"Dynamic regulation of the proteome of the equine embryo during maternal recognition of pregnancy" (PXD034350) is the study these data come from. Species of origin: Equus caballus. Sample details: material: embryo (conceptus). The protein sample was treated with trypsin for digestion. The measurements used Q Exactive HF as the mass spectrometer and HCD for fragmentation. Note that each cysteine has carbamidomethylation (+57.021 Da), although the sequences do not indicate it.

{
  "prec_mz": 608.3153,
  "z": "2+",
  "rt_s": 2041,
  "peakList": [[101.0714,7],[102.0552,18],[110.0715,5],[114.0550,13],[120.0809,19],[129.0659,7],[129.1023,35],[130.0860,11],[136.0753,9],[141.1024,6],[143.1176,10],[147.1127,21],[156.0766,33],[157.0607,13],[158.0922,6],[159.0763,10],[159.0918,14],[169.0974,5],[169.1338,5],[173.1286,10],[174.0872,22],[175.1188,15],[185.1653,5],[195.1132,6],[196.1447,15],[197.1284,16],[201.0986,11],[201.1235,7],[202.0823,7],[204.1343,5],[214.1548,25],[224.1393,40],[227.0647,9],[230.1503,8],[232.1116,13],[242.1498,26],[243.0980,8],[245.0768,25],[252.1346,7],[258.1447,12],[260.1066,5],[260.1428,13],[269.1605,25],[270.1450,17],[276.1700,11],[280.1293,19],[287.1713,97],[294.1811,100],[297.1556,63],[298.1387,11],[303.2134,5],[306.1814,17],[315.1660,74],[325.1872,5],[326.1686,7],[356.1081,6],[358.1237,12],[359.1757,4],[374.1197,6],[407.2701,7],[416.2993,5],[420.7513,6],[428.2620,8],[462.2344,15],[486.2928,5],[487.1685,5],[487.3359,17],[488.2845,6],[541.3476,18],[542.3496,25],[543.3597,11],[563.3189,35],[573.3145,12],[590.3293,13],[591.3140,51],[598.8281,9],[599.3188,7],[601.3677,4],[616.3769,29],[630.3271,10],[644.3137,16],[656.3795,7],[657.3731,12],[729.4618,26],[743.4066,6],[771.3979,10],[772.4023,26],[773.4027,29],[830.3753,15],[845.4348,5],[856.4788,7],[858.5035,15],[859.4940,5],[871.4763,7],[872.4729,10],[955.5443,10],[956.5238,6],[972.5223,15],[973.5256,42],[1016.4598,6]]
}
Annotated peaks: 102.0552 imm. E | 114.0550 b1 | 129.1023 y1-18 | 130.0860 y1-17 | 147.1127 y1 | 243.0980 b2 | 303.2134 y2 | 358.1237 b3 | 416.2993 y3 | 420.7513 y7-18(2+) | 487.1685 b4 | 487.3359 y4 | 616.3769 y5 | 729.4618 y6 | 858.5035 y7 | 973.5256 y8
Peptide: (+42.01)-AEDELEALRK 90%
PTMs: acetylation on the N-terminus
Theoretical neutral mass: 1214.6143 Da
Precursor error: +1.5 ppm
Bond coverage: 9 of 9
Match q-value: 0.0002
Protein's organism: Equus caballus
Order not shown by the fragments: none